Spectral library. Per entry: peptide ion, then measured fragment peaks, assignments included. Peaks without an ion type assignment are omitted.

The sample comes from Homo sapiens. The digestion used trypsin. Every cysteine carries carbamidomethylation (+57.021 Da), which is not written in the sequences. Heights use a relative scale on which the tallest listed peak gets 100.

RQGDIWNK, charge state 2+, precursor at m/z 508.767
244.130	10	y(2)-NH3
261.154	12	y(2)
268.139	11	b(2)-NH3
378.698	14	b(6)(2+)
440.184	13	b(4)-NH3
457.213	96	b(4)
500.254	9	parent-NH3(2+)
570.300	100	b(5)
728.380	43	a(6)
756.376	84	b(6)
843.416	15	y(7)-NH3
870.419	44	b(7)
871.416	49	b(7) isotope
Match probability: 0.95